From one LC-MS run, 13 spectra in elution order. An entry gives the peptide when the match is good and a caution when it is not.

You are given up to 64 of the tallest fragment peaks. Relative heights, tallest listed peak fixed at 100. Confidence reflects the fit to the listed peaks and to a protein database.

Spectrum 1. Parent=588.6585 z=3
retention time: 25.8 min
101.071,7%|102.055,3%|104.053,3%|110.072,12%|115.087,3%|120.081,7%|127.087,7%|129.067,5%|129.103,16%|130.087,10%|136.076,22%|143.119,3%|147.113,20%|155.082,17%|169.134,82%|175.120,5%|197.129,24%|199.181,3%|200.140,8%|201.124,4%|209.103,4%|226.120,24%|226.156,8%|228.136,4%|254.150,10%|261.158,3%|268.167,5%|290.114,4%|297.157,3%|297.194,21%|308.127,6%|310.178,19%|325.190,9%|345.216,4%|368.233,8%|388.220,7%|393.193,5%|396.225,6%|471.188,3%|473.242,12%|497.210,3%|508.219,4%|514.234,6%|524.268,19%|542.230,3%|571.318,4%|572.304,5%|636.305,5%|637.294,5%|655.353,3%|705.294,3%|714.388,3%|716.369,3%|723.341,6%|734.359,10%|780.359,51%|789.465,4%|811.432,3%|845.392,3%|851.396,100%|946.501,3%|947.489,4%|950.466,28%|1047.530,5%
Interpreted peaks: immonium Q = 101.071; immonium E = 102.055; immonium H = 110.072; y1-H2O = 129.103; y1-NH3 = 130.087; y1 = 147.113; y5 = 637.294; y6 = 734.359; b8 = 789.465; y7-NH3 = 845.392
Best hit: LPAGIHSLIQPESHHK (prob. 90%)
Formula: C79H126N24O22 | Theoretical neutral mass: 1762.9479 Da
Likely also present: AGPVAGSYYYK (2+, m/z 588.29): b2 = 129.067; b3 = 226.120; y2 = 310.178; b4 = 325.190; b5 = 396.225; y3 = 473.242; y4 = 636.305; y6 = 780.359; y7 = 851.396; y8 = 950.466

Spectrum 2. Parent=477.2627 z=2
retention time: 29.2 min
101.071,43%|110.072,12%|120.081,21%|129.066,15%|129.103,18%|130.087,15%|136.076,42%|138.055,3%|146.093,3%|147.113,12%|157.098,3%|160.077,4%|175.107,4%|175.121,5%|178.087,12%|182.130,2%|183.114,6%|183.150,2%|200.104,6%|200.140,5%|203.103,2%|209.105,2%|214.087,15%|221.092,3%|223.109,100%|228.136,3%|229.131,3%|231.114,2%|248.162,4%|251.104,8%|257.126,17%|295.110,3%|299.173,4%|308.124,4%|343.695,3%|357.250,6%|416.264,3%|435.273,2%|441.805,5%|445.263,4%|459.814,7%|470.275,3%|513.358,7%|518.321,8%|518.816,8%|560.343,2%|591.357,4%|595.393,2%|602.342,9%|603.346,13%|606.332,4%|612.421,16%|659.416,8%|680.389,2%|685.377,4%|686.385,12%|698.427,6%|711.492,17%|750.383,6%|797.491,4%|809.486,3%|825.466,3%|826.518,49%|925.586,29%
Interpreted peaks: immonium Q = 101.071; immonium F = 120.081; y1-H2O = 129.103; y1-NH3 = 130.087; y1 = 147.113; b2-CH4SO = 231.114; y2 = 248.162; b2 = 295.110; precursor-CH4SO 2+ = 445.263; y5 = 560.343; y6 = 659.416
Best hit: FM(ox)VQAITK (prob. 90%)
Formula: C43H72N10O12S | Theoretical neutral mass: 952.5052 Da
Likely also present: SYGAQVDVVRPLK (3+, m/z 477.94): b2 = 251.104; b3 = 308.124; y3 = 357.250; y5 = 612.421; y6 = 711.492; y7 = 826.518; y8 = 925.586

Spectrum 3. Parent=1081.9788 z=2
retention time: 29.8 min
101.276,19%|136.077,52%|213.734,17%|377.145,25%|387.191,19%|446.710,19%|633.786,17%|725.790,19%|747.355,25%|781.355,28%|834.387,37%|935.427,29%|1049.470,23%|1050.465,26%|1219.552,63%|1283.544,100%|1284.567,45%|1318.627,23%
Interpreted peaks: immonium Y = 136.077; b4-H2O = 377.145; SADL internal = 387.191; y6 = 747.355; y7 = 834.387; y8 = 935.427; y9 = 1049.470; y9 13C = 1050.465; y11-CH4SO = 1219.552; y11 = 1283.544
Best hit: SGSYSADLVSM(ox)NTSQEDVEK (prob. 90%)
Formula: C87H139N23O39S | Theoretical neutral mass: 2161.9321 Da

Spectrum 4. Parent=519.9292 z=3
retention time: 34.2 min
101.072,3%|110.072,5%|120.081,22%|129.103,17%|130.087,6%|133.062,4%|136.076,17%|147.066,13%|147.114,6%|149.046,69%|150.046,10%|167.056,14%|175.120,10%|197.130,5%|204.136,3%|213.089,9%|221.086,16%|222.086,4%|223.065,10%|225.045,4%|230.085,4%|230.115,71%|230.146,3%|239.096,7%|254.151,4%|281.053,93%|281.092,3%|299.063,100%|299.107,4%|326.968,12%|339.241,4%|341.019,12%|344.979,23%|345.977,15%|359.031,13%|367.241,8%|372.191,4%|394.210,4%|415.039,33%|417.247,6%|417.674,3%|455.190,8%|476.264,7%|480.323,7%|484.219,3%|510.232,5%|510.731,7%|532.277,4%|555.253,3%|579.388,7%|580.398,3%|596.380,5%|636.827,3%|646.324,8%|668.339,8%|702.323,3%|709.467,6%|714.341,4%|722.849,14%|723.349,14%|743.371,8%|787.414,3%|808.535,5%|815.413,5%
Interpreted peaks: immonium F = 120.081; y1 = 175.120; y6 2+ = 372.191; y3 = 417.247; y4 = 532.277; y10 2+ = 636.827; y5 = 646.324; b6 = 668.339; y12-NH3 2+ = 714.341; y12 2+ = 722.849; y12 2+ 13C = 723.349; y6 = 743.371; a7 = 787.414; b7 = 815.413
Best hit: IGDRPEFPNDLER (prob. 90%)
Formula: C67H104N20O23 | Theoretical neutral mass: 1556.7583 Da

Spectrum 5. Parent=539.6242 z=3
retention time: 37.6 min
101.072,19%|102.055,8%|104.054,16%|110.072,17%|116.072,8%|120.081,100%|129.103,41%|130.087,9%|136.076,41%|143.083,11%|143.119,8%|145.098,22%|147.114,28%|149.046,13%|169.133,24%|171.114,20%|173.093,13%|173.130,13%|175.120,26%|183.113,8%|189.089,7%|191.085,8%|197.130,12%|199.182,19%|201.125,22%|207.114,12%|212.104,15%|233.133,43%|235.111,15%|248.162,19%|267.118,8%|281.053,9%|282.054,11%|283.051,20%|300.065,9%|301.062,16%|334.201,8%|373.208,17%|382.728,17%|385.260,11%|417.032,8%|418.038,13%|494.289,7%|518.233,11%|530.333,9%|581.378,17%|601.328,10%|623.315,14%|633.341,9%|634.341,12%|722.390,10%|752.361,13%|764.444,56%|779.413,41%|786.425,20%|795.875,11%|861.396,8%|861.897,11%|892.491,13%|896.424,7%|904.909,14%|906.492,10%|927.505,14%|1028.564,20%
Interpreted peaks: immonium E = 102.055; immonium M = 104.054; immonium H = 110.072; immonium Y = 136.076; y1 = 175.120; y5 2+ = 334.201; y6 2+ = 382.728; y4 = 530.333; y6 = 764.444; y7 = 927.505; y8 = 1028.564
Best hit: MVASTVTYPHEILR (prob. 75%) or M(ox)IASAVTYPHEILR (prob. 10%)
More than one peptide fits the precursor and some of the fragments.

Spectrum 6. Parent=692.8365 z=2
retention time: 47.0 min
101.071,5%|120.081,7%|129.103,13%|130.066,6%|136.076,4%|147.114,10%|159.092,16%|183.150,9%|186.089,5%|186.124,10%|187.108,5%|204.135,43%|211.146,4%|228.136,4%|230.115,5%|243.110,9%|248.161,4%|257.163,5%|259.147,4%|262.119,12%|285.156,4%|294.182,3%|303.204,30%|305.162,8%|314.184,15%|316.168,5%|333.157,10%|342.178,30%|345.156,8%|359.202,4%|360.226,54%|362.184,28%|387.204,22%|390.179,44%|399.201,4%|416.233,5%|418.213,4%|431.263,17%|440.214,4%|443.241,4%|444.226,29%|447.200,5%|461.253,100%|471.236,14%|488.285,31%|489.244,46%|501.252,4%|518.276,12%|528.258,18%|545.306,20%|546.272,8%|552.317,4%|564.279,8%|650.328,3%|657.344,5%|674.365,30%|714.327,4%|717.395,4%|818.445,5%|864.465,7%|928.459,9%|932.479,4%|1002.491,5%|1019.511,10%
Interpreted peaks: immonium Q = 101.071; immonium Y = 136.076; y3-CH4SO = 359.202; y5-CH4SO = 650.328; y5 = 714.327; y7 = 928.459
Best hit: DMPITIYQM(ox)TR (prob. 60%)

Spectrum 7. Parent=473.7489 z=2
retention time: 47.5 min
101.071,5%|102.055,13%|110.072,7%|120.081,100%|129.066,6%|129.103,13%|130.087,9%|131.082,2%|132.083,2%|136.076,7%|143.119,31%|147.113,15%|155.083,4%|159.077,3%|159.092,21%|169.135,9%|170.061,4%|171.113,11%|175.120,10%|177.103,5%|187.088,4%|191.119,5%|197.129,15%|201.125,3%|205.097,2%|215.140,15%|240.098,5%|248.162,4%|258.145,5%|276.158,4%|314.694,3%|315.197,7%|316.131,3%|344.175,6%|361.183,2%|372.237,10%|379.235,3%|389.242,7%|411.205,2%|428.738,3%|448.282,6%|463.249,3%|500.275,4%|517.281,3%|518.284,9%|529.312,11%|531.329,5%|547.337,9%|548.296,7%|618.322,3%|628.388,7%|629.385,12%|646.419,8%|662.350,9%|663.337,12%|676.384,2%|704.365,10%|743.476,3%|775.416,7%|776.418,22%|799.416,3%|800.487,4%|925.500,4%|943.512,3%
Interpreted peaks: a1 = 102.055; y1-H2O = 129.103; y1-NH3 = 130.087; y1 = 147.113; immonium W = 159.092; a2 = 215.140; y2-H2O = 258.145; y2 = 276.158; y5-NH3 2+ = 344.175; y3 = 389.242; b3-H2O = 411.205; y4-H2O = 500.275; y4 = 518.284; y5 = 704.365
Best hit: ELWELEK (prob. 99%)
Formula: C44H67N9O14 | Theoretical neutral mass: 945.4807 Da

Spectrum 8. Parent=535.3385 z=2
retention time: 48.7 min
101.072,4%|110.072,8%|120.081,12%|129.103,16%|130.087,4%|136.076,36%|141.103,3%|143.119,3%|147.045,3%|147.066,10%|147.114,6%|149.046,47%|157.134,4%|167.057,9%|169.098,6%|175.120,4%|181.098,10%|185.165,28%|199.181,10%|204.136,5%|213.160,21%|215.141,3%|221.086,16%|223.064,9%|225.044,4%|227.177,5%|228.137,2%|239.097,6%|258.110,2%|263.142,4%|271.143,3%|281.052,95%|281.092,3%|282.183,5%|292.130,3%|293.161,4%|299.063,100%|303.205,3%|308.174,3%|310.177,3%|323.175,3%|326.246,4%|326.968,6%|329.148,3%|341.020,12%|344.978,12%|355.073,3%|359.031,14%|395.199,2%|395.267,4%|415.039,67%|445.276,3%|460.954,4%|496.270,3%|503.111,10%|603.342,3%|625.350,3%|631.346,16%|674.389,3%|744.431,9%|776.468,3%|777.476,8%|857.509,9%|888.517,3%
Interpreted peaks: y1-H2O = 129.103; y1-NH3 = 130.087; y1 = 147.114; a2 = 185.165; y2 = 204.136; b2 = 213.160; y3 = 303.205; b3 = 326.246; y5 = 445.276; y7 = 631.346; y8 = 744.431; y9 = 857.509
Best hit: LVLLGEAAVGK (prob. 90%)
Formula: C49H88N12O14 | Theoretical neutral mass: 1068.6543 Da

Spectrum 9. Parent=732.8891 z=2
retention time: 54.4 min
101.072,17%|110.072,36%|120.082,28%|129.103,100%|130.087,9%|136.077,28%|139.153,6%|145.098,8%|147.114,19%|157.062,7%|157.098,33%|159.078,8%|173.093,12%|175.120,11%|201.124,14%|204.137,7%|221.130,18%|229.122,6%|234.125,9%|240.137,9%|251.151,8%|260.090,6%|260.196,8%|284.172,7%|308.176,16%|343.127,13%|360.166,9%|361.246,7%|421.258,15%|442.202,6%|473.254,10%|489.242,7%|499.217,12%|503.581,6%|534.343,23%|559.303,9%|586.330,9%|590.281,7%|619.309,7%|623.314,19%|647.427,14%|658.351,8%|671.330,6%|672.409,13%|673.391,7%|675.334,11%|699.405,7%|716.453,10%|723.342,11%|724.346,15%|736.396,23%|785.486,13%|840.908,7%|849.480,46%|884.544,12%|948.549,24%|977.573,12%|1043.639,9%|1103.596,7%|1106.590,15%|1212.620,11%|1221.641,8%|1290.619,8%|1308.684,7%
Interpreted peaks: a2 = 129.103; y1-NH3 = 130.087; y1 = 147.114; b2 = 157.098; SDG internal = 260.090; y2 = 260.196; y3 = 361.246; LIM(ox)D internal = 489.242; b6-H2O = 499.217; y5 = 623.314; y6 = 736.396; y7-CH4SO = 785.486; y7 = 849.480; y8-CH4SO = 884.544; y8 = 948.549; y11 = 1221.641; y12 = 1308.684
Best hit: GVSDGTVLIM(ox)DTLK (prob. 99%)
Formula: C62H109N15O23S | Theoretical neutral mass: 1463.7541 Da

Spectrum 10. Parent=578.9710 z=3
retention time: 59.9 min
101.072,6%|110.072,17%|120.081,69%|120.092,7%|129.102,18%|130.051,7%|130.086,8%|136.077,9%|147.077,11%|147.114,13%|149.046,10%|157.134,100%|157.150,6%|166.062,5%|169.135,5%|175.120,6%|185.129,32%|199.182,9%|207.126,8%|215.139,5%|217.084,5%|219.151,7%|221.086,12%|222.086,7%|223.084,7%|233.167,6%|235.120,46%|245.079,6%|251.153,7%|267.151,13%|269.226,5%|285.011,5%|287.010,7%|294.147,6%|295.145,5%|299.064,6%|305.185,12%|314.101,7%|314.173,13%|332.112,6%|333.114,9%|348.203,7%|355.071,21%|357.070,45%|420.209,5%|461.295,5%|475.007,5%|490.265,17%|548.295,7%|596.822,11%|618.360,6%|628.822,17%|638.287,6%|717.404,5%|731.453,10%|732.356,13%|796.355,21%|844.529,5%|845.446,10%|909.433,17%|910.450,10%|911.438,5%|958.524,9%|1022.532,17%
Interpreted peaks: immonium H = 110.072; immonium F = 120.081; y1-H2O = 129.102; y1-NH3 = 130.086; y1 = 147.114; a2 = 157.134; b2 = 185.129; PH-CO internal = 207.126; PH internal = 235.120; HL internal = 251.153; FF-CO internal = 267.151; FF internal = 295.145; y3 = 305.185; PHL internal = 348.203; y4 = 420.209; y12-CH4SO 2+ = 596.822; y12 2+ = 628.822; y6 = 638.287; y8-CH4SO = 732.356; y8 = 796.355; y9-CH4SO = 845.446; y9 = 909.433; y10-CH4SO = 958.524; y10 = 1022.532
Best hit: ALFFPHLIGTAM(ox)DGTK (prob. 99%)
Formula: C80H123N19O22S | Theoretical neutral mass: 1733.8811 Da

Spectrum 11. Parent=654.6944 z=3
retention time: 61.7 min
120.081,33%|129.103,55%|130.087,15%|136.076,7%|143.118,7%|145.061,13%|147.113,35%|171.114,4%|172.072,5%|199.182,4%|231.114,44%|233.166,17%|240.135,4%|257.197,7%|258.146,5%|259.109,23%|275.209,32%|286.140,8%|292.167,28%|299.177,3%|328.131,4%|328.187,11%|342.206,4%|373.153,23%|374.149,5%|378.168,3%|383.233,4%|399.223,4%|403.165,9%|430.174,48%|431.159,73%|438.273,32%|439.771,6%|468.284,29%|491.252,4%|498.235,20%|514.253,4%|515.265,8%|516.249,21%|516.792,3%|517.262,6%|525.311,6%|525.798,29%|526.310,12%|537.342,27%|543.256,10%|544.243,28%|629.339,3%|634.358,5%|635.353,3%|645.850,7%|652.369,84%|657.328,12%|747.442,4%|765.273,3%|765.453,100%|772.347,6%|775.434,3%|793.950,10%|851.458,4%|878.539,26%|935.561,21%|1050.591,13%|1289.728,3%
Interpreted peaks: immonium F = 120.081; y1-H2O = 129.103; y1-NH3 = 130.087; y1 = 147.113; a2 = 233.166; y2-H2O = 257.197; y2 = 275.209; y5-NH3 = 629.339; y13 2+ = 793.950; y14 2+ = 851.458; y10 = 1289.728
Best hit: FIDPSLTWKDIEELKK (prob. 90%)
Formula: C92H144N20O27 | Theoretical neutral mass: 1961.0510 Da

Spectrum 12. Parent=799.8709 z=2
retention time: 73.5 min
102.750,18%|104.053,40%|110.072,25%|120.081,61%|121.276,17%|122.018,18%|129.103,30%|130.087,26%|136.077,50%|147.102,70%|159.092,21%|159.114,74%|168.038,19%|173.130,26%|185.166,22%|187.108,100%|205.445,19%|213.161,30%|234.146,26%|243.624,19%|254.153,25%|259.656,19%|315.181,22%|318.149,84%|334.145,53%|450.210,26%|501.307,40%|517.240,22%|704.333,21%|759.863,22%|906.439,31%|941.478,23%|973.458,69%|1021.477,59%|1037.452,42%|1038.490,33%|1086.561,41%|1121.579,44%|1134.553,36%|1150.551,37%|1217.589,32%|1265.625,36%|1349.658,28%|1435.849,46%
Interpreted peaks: immonium M = 104.053; a2 = 159.114; b2 = 187.108; b3 = 318.149; y4 = 450.210; y8 = 906.439; y9 = 1021.477; y10 = 1134.553; y11-CH4SO = 1217.589
Best hit: SVMM(ox)IDDLLDSGMR (prob. 60%) or SVM(ox)MIDDLLDSGMR (prob. 30%)
The fragments leave the site open.

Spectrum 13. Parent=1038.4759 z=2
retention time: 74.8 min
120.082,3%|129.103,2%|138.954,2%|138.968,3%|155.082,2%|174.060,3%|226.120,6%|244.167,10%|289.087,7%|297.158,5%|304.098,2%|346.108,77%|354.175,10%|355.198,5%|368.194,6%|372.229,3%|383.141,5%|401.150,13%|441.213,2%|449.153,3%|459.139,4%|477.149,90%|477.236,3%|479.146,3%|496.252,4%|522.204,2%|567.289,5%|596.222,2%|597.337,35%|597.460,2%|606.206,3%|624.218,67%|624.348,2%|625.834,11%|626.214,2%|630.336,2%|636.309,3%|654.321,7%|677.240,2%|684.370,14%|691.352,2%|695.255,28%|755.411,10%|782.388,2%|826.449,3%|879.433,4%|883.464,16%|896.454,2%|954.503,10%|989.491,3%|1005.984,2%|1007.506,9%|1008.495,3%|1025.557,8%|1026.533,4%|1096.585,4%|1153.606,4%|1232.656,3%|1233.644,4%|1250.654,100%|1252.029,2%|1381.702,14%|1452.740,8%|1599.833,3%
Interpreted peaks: immonium F = 120.082; y1-H2O = 129.103; PG internal = 155.082; b1 = 174.060; PQ internal = 226.120; y2 = 244.167; b2 = 289.087; PGAA internal = 297.158; DGM internal = 304.098; b3 = 346.108; y3-NH3 = 355.198; PGAAA internal = 368.194; y3 = 372.229; SPQQ internal = 441.213; a4 = 449.153; b4-H2O = 459.139; b4 = 477.149; a5 = 596.222; y5 = 597.337; b5-H2O = 606.206; b5 = 624.218; y14 2+ = 625.834; b6-H2O = 677.240; y6 = 684.370; y15 2+ = 691.352; b6 = 695.255; y7 = 755.411; y8 = 826.449; y9 = 883.464; y10 = 954.503; y11 = 1025.557; y12 = 1096.585; y13 = 1153.606; y14-H2O = 1232.656; y14-NH3 = 1233.644; y14 = 1250.654; y15 = 1381.702; y16 = 1452.740
Best hit: (ac)-MDGMFAMPGAAAGAASPQQPK (prob. 99%)
Formula: C88H138N24O28S3 | Theoretical neutral mass: 2074.9275 Da

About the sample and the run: Source organism: Saccharomyces cerevisiae. Experimental condition: material: mitochondria; genotype: fmp40 deletion; method: Orbitrap Exploris 480, DDA positive mode. The proteins were cleaved with trypsin. The fragments were produced by HCD.